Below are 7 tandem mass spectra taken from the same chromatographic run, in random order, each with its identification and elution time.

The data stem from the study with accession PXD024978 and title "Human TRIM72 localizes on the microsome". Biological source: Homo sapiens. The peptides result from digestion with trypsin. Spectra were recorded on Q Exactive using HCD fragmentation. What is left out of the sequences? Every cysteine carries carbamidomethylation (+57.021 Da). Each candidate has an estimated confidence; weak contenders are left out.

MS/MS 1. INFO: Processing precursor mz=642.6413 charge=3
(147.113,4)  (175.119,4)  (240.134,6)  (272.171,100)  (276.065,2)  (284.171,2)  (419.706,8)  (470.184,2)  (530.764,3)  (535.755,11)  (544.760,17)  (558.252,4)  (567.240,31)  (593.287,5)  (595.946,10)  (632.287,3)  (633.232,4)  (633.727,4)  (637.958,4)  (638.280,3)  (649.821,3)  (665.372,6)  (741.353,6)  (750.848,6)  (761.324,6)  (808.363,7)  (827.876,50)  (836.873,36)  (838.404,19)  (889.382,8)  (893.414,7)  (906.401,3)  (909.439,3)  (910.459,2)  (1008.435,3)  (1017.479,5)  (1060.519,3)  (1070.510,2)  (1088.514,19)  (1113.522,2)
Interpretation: RVECSEQKAPPAGEDPR
How sure: very strong, 99%
Competing matches: none
Fragment assignments:
y2: 272.171
b15(2+): 827.876
internal-PPAGED: 567.240
b9: 1088.514
y8: 838.404
b9(2+): 544.760
b9-H2O(2+): 535.755
y8(2+): 419.706
b7: 889.382
y7: 741.353
b6: 761.324
b8: 1017.479
b10(2+): 593.287
y1: 175.119
y9: 909.439
b5: 632.287
a9: 1060.519
internal-PAGED: 470.184
b9-H2O: 1070.510
tR = 21.7 min

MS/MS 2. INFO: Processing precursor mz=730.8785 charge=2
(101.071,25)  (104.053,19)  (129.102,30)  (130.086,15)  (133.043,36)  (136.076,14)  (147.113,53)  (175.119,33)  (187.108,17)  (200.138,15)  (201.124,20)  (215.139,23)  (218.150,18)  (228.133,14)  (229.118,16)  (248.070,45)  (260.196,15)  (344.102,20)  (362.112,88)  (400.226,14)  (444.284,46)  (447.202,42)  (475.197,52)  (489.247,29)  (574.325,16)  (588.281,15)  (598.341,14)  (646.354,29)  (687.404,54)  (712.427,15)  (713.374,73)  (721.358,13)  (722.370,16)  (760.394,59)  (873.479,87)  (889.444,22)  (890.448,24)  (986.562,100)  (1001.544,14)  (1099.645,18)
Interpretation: CSNILLNNSGQIK
How sure: very strong, 99%
Competing matches: none
Fragment assignments:
y9: 986.562
b3: 362.112
y8: 873.479
y7: 760.394
y1: 147.113
b4: 475.197
b2: 248.070
a4: 447.202
a1: 133.043
y1-H2O: 129.102
y6: 646.354
Q immonium: 101.071
b3-H2O: 344.102
y10: 1099.645
parent-NH3(2+): 722.370
y2: 260.196
b5: 588.281
y1-NH3: 130.086
internal-NI-CO: 200.138
internal-NI: 228.133
y11-H2O(2+): 598.341
tR = 31.7 min

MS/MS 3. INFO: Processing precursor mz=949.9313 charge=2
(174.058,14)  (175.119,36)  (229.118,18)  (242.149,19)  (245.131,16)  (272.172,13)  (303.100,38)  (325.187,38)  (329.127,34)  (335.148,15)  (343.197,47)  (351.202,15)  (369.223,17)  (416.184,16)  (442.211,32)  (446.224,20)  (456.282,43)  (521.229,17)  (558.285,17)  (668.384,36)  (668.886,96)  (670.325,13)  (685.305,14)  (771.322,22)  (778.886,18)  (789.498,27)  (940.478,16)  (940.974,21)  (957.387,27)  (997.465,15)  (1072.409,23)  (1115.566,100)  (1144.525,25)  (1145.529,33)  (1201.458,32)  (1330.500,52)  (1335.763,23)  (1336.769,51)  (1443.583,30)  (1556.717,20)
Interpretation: ITQLLEEDGESYWCR
How sure: very strong, 99%
Competing matches: none
Fragment assignments:
y10: 1330.500
b3: 343.197
b4: 456.282
b3-H2O: 325.187
y1: 175.119
y9: 1201.458
y11: 1443.583
y7: 957.387
y8: 1072.409
y5: 771.322
y3: 521.229
y2: 335.148
tR = 44.8 min

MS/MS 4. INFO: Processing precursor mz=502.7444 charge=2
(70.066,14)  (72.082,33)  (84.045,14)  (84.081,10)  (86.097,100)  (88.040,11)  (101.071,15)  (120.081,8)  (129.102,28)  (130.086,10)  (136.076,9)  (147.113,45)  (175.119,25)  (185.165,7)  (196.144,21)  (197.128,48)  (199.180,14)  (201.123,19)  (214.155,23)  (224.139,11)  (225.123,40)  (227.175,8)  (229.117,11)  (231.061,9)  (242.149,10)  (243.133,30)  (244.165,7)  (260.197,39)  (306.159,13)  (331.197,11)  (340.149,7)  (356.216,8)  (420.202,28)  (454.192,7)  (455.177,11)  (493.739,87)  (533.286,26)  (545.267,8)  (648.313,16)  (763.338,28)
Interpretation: QLDDLNMR
How sure: very strong, 99%
Competing matches: none
Fragment assignments:
L/I immonium: 86.097
parent-H2O(2+): 493.739
b2-NH3: 225.123
y3: 420.202
y6: 763.338
y4: 533.286
y1: 175.119
a2: 214.155
internal-LD-CO: 201.123
y5: 648.313
a1: 101.071
Q-NH3 immonium: 84.045
y2: 306.159
D immonium: 88.040
b2-H2O: 224.139
internal-LD: 229.117
b4-NH3: 455.177
b2: 242.149
internal-DD: 231.061
b3-NH3: 340.149
b4-H2O: 454.192
tR = 29.5 min

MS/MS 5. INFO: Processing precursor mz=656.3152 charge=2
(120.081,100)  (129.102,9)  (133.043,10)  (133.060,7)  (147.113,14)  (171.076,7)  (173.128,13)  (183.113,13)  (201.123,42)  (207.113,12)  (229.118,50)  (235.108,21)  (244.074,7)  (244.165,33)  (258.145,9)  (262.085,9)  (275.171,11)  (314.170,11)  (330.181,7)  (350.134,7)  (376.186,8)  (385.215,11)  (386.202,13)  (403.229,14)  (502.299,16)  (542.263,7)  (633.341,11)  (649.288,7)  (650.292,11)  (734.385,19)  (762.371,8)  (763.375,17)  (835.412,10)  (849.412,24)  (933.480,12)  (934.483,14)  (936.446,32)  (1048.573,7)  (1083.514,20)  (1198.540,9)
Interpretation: LDFSDTMVQQK
How sure: very strong, 99%
Competing matches: none
Fragment assignments:
F immonium: 120.081
b2: 229.118
a2: 201.123
y8: 936.446
y7: 849.412
internal-FS: 235.108
y9: 1083.514
y6: 734.385
y4: 502.299
y1: 147.113
y3: 403.229
y3-NH3: 386.202
internal-FS-CO: 207.113
y2: 275.171
y5: 633.341
y10: 1198.540
y1-H2O: 129.102
y2-NH3: 258.145
b3: 376.186
internal-DFS: 350.134
y9(2+): 542.263
tR = 32.6 min

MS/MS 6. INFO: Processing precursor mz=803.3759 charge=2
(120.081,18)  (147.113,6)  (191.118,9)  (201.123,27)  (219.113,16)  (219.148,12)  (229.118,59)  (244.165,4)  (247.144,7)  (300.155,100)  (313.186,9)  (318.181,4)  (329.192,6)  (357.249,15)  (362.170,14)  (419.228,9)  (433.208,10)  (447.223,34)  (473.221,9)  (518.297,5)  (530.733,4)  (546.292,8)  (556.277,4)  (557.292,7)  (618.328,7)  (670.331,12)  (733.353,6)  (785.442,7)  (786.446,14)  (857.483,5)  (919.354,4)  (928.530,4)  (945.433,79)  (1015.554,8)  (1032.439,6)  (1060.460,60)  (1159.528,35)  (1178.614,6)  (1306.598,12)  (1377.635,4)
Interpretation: DLAFVDPDDCTPLK
How sure: very strong, 99%
Competing matches: none
Fragment assignments:
b3: 300.155
y8: 945.433
y9: 1060.460
b2: 229.118
y10: 1159.528
b4: 447.223
a2: 201.123
F immonium: 120.081
internal-AF: 219.113
y3: 357.249
internal-FVD: 362.170
y11: 1306.598
internal-FV-CO: 219.148
internal-AFVD: 433.208
internal-AF-CO: 191.118
a4: 419.228
y8(2+): 473.221
b5: 546.292
internal-FV: 247.144
y5: 618.328
y1: 147.113
y6: 733.353
a5: 518.297
y9(2+): 530.733
y12: 1377.635
internal-AFV: 318.181
tR = 43.6 min

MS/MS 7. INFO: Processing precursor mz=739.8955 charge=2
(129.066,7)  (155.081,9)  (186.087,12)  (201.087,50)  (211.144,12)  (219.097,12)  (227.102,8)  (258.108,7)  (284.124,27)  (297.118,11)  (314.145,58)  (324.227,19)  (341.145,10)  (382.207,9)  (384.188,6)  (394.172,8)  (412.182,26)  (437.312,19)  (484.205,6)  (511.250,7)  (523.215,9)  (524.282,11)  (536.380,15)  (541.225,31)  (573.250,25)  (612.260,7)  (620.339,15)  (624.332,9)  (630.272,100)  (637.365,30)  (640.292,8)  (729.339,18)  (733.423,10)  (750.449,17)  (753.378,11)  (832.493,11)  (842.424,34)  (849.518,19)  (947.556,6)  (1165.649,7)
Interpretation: NAQPLLLVGPEGAEA
How sure: very strong, 99%
Competing matches: none
Fragment assignments:
y7: 630.272
b3: 314.145
y2-H2O: 201.087
y9: 842.424
b6: 637.365
internal-GPE: 284.124
y6: 573.250
internal-PLL: 324.227
b8: 849.518
internal-PLLL: 437.312
y8: 729.339
b7: 750.449
internal-PLLLV: 536.380
b6-NH3: 620.339
b2: 186.087
internal-PL: 211.144
y2: 219.097
b8-NH3: 832.493
b5: 524.282
b3-NH3: 297.118
internal-GPEG: 341.145
b7-NH3: 733.423
internal-GP: 155.081
b4-NH3: 394.172
internal-PE: 227.102
y7-H2O: 612.260
internal-GA: 129.066
internal-EGA: 258.108
y12: 1165.649
internal-PEGAE: 484.205
tR = 38.7 min